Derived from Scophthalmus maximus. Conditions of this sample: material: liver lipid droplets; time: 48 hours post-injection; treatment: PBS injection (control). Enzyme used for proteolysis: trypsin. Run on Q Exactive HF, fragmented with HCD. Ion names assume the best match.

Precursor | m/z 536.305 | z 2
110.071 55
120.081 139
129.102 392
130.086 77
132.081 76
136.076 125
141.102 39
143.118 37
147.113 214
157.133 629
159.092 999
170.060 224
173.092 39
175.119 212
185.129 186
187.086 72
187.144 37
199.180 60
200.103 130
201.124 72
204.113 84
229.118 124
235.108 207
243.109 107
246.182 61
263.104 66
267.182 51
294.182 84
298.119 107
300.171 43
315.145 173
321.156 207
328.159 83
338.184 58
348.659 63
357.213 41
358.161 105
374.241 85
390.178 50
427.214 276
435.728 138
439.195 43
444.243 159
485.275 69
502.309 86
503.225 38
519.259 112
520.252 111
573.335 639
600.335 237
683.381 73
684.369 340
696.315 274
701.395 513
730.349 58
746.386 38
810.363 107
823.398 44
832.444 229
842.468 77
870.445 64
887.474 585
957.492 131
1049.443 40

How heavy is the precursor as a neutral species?
M = (m/z − 1.00728) × 2 = 1070.595 Da.

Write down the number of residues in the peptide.
Length: 9 residues.

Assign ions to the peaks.
y1 +K 147.11
y2 +V 246.18
y3 +Q 374.24
y5 +AQ 573.34
y6 +Q 701.40
y7 +W 887.47
y7++ 444.24
b2 +AL 185.13
y1-H2O 129.10
y1-NH3 130.09
y3-NH3 357.21
y4-NH3 485.28
y6-NH3 684.37
y7-NH3 870.45
y7-NH3++ 435.73
a2 157.13
QA internal 200.10
LW internal 300.17
WQ internal 315.15
QAQ internal 328.16
imm W 159.09

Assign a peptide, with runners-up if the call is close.
1. ALWQAQQVK (confidence 0.90)